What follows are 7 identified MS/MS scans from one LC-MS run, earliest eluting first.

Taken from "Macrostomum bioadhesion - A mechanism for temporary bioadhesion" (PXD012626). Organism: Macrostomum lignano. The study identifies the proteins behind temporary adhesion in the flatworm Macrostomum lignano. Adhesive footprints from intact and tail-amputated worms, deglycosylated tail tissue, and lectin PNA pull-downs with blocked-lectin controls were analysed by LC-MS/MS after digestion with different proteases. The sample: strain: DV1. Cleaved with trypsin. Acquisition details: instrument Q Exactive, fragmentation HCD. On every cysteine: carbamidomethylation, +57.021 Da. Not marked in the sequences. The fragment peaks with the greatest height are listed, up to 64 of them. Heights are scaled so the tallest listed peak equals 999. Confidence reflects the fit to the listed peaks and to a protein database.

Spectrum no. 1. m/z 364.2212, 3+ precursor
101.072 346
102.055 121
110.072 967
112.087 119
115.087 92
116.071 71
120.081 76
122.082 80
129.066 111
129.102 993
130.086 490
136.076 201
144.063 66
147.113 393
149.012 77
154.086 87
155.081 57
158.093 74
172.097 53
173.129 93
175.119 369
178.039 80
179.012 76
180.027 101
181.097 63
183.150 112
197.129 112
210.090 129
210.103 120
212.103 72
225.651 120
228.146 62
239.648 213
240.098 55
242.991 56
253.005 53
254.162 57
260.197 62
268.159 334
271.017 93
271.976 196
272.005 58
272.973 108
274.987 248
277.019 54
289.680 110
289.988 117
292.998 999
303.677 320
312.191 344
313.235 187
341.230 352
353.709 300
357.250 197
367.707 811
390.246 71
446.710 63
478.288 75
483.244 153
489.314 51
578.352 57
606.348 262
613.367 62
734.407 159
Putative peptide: RALHGAQPLK, 0.99
Modified residues: none
Calculated monoisotopic mass: 1089.6407 Da
Share of listed intensity explained: 54%
Cleavages seen: 8 of 9
Residues the ladder does not order: R1-A2
Identified fragments:
imm Q: 101.07
imm H: 110.07
imm R-NH3: 112.09
internal GA: 129.07
y1-H2O: 129.10
y1-NH3: 130.09
y1: 147.11
b2: 228.15
b4^2: 239.65
y2: 260.20
b5^2: 268.16
b6^2: 303.68
a3: 313.24
b3: 341.23
y3: 357.25
b7^2: 367.71
b4: 478.29
a6: 578.35
b6: 606.35
y6: 613.37
b7: 734.41

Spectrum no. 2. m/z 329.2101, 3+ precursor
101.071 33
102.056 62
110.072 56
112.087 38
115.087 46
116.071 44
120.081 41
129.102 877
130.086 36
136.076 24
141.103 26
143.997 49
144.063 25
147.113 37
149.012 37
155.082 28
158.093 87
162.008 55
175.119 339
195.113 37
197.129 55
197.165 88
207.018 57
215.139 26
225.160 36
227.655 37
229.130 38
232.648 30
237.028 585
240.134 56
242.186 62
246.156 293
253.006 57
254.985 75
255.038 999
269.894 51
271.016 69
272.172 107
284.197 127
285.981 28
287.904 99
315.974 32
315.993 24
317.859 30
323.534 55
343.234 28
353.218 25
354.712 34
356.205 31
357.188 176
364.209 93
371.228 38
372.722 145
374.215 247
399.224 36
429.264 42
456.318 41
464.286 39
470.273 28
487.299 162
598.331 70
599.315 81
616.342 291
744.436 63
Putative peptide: KIKELQAR, 0.99
Modified residues: none
Calculated monoisotopic mass: 984.6080 Da
Share of listed intensity explained: 37%
Cleavages seen: 7 of 7
Residues the ladder does not order: none
Identified fragments:
imm Q: 101.07
imm E: 102.06
imm R-NH3: 112.09
y1-NH3: 158.09
y1: 175.12
b2-NH3: 225.16
y2-NH3: 229.13
b2: 242.19
y2: 246.16
prec-NH3^3: 323.53
internal IKE-H2O: 353.22
y3-H2O: 356.21
y3-NH3: 357.19
y6-NH3^2: 364.21
internal IKE: 371.23
y6^2: 372.72
y3: 374.22
y7^2: 429.26
y4-NH3: 470.27
y4: 487.30
y5-H2O: 598.33
y5-NH3: 599.32
y5: 616.34
y6: 744.44

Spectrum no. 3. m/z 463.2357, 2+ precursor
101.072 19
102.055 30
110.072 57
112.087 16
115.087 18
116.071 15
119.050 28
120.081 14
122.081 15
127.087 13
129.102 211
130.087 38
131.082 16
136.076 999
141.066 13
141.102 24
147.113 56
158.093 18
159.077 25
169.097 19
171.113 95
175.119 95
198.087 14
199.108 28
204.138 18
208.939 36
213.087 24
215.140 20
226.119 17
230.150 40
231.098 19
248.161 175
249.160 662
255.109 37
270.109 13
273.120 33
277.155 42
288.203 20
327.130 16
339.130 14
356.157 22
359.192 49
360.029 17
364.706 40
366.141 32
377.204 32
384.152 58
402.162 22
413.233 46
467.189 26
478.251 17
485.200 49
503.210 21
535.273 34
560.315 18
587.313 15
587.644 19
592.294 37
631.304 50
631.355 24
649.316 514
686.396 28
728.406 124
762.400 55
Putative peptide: YIGGGTETK, 0.99
Modified residues: none
Calculated monoisotopic mass: 924.4553 Da
Share of listed intensity explained: 74%
Cleavages seen: 8 of 8
Residues the ladder does not order: none
Identified fragments:
imm E: 102.06
y1-H2O: 129.10
y1-NH3: 130.09
internal GT-CO: 131.08
imm Y: 136.08
internal GT-H2O: 141.07
y1: 147.11
internal GT: 159.08
internal IG: 171.11
internal TE-H2O: 213.09
y2-H2O: 230.15
internal TE: 231.10
y2: 248.16
a2: 249.16
internal GGGT: 273.12
b2: 277.16
y3-H2O: 359.19
y3: 377.20
y4: 478.25
y5: 535.27
y6: 592.29
y7-H2O: 631.30
y7: 649.32
y8: 762.40

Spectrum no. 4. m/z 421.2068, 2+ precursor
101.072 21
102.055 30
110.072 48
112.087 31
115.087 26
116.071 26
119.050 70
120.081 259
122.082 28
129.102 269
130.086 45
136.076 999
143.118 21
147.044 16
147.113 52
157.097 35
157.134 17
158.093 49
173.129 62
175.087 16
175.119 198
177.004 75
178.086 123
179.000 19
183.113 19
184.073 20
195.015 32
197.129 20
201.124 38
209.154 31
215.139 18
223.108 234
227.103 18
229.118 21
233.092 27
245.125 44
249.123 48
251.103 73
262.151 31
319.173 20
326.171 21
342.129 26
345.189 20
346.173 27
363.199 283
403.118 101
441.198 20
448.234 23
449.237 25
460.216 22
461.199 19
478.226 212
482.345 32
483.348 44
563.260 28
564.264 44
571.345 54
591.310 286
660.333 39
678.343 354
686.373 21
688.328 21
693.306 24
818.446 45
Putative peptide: YSLDTSR, 0.90; else YSIDTSR, 0.05
Modified residues: none
Calculated monoisotopic mass: 840.3977 Da
Share of listed intensity explained: 61%
Cleavages seen: 6 of 6
Residues the ladder does not order: none
Identified fragments under the best match:
imm R-NH3: 112.09
imm Y: 136.08
y1-NH3: 158.09
internal SL-CO: 173.13
y1: 175.12
internal SL-H2O: 183.11
internal SL: 201.12
a2: 223.11
internal LD: 229.12
b2-H2O: 233.09
y2-NH3: 245.13
b2: 251.10
y2: 262.15
y3-H2O: 345.19
b3-H2O: 346.17
y3: 363.20
y4-H2O: 460.22
b4-H2O: 461.20
y4: 478.23
y5: 591.31
y6-H2O: 660.33
y6: 678.34

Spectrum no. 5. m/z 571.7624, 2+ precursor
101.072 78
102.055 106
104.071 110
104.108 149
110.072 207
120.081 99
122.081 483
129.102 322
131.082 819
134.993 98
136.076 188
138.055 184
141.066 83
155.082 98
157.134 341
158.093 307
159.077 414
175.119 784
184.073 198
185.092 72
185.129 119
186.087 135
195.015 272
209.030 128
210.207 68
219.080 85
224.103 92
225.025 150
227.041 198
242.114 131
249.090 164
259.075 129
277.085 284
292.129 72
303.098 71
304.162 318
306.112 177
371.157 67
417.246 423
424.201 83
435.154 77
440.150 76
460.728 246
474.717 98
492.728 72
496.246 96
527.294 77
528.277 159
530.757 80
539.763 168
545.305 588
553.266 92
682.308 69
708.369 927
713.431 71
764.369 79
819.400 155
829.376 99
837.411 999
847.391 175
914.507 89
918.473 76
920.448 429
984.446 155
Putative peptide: SAM(+15.99)EYQLER, 0.99
Modified residues: oxidation on M3
Calculated monoisotopic mass: 1141.5074 Da
Share of listed intensity explained: 65%
Cleavages seen: 7 of 8
Residues the ladder does not order: S1-A2
Identified fragments:
imm Q: 101.07
imm E: 102.06
a2: 131.08
imm Y: 136.08
b2-H2O: 141.07
y1-NH3: 158.09
b2: 159.08
y1: 175.12
internal AM(+15.99): 219.08
b3-CH4SO: 242.11
internal M(+15.99)E-CO: 249.09
internal M(+15.99)E-H2O: 259.08
internal M(+15.99)E: 277.09
internal YQ: 292.13
y2: 304.16
b3: 306.11
b4-CH4SO: 371.16
y3: 417.25
b4: 435.15
internal M(+15.99)EY: 440.15
y7-CH4SO^2: 460.73
y7^2: 492.73
y4-H2O: 527.29
y4-NH3: 528.28
prec-CH4SO^2: 539.76
y4: 545.31
y5: 708.37
y6-H2O: 819.40
y6: 837.41
y7-CH4SO: 920.45
y7: 984.45

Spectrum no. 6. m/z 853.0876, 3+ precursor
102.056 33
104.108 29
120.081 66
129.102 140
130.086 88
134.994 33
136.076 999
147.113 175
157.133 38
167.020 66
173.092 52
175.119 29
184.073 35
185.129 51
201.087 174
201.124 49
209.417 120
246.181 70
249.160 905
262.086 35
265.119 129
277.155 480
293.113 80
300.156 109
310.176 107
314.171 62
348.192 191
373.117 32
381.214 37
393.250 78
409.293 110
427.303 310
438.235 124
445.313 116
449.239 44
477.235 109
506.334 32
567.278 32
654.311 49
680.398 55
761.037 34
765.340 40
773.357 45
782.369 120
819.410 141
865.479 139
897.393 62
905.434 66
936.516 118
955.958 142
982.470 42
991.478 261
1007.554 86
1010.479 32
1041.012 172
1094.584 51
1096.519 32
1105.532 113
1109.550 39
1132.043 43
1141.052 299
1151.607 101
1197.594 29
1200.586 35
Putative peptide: YLAEVATGDERKDVIDQSEGAYK, 0.99
Modified residues: none
Calculated monoisotopic mass: 2556.2344 Da
Share of listed intensity explained: 73%
Cleavages seen: 18 of 22
Residues the ladder does not order: G8-D9, E10-D13
Identified fragments:
imm E: 102.06
y1-H2O: 129.10
y1-NH3: 130.09
imm Y: 136.08
y1: 147.11
internal LA-CO: 157.13
internal AT: 173.09
internal LA: 185.13
internal AE: 201.09
a2: 249.16
b2: 277.16
internal AEV: 300.16
y2: 310.18
internal LAE: 314.17
b3: 348.19
y3: 381.21
y4: 438.24
a4: 449.24
b4: 477.24
y5: 567.28
y6: 654.31
y21^3: 761.04
y7-NH3: 765.34
y7: 782.37
y14^2: 819.41
y8: 897.39
y16^2: 905.43
y17^2: 955.96
y18-H2O^2: 982.47
y18^2: 991.48
y9: 1010.48
y19^2: 1041.01
y20-H2O^2: 1096.52
y20^2: 1105.53
y10: 1109.55
y21-H2O^2: 1132.04
y21^2: 1141.05
y22^2: 1197.59
Probably co-isolated: YEGGM(+15.99)GSAAGQSSLFVK (2+, m/z 852.90): y2 246.18, b2 293.11, y3 393.25, y4 506.33, y6 680.40, y8 865.48, y9 936.52, y10 1007.55, y11 1094.58, y12 1151.61

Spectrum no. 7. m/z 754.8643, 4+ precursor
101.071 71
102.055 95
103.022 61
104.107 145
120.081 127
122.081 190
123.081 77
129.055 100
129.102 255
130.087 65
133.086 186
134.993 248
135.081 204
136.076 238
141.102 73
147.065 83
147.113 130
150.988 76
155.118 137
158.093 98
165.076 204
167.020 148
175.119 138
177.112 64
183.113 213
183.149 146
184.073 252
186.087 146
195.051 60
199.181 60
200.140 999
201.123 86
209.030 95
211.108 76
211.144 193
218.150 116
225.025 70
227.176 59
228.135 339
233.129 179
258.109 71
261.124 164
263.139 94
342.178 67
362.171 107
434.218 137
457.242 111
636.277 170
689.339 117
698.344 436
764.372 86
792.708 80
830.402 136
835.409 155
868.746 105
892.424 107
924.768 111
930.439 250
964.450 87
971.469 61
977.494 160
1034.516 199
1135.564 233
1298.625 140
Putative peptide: NLNADLEQLREQLEEEQEAKSDMQR, 0.90
Modified residues: none
Calculated monoisotopic mass: 3015.4204 Da
Share of listed intensity explained: 34%
Cleavages seen: 11 of 24
Residues the ladder does not order: N1-L2, E7-Q17, S21-D22, M23-Q24
Identified fragments:
imm Q: 101.07
imm E: 102.06
y1-NH3: 158.09
y1: 175.12
a2: 200.14
b2-NH3: 211.11
b2: 228.14
b3: 342.18
y3: 434.22
internal QEAK: 457.24
y5: 636.28
y6: 764.37
y19^3: 792.71
y20^3: 830.40
y7: 835.41
y21^3: 868.75
y22^3: 892.42
y23^3: 930.44
y8: 964.45
Probably co-isolated: IPYTGPFTADEVAK (2+, m/z 754.88): y1 147.11, b2 211.14, y2 218.15, y9 977.49, y10 1034.52, y11 1135.56, y12 1298.63